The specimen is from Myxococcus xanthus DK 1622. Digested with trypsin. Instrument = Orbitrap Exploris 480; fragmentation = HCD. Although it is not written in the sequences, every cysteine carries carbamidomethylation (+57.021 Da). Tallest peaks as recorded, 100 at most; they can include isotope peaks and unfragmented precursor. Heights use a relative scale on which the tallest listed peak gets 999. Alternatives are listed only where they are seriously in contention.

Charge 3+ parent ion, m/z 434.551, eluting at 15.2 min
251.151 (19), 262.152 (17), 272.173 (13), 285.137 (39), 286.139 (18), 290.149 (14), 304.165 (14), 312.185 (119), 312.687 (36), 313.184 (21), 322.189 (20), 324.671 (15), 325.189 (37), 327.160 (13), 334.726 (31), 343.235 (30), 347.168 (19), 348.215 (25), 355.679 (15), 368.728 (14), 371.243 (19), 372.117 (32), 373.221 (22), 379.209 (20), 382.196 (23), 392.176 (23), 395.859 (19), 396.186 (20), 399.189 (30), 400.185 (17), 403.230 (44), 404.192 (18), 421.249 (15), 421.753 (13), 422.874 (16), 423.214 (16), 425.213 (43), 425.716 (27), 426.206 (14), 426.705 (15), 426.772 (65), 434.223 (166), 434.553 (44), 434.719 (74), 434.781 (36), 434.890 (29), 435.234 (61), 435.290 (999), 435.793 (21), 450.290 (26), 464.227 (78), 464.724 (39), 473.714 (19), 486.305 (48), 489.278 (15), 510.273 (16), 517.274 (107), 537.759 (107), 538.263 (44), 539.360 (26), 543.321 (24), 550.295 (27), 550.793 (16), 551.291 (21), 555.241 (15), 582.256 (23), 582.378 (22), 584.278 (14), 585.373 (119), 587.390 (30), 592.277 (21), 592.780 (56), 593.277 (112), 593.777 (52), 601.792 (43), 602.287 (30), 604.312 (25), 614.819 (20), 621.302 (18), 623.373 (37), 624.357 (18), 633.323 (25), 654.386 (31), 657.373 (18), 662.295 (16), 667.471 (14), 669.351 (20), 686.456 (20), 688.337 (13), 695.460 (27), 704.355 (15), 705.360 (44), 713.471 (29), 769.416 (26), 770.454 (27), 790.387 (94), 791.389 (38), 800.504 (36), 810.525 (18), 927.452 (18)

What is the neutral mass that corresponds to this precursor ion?
M = (m/z − 1.00728) × 3 = 1300.631 Da.

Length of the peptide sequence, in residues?
The peptide is 10 residues long.

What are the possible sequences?
VQFHWDREGK (secure)

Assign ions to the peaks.
  593.277 y9-NH3^2
  537.759 y8^2
  790.387 y6
  464.227 y7^2
  592.780 y9-H2O^2
  593.777 y9-NH3^2+i
  434.553 p^3
  538.263 y8^2+i
  601.792 y9^2
  464.724 y7^2+i
  791.389 y6+i
  434.890 p^3+i
  604.312 y5
  927.452 y7
  489.278 y4

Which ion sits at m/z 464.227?
The peak at m/z 464.227 is assigned to y7^2, which represents the last 7 residues (HWDREGK), charge 2+.

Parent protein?
Rhs element Vgr family protein (MXAN_5573, Q1D0W1), residues 393 to 402 (not unique: other genes encoding it, 1).

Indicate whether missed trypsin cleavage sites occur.
Missed cleavage count: 1; located after R7.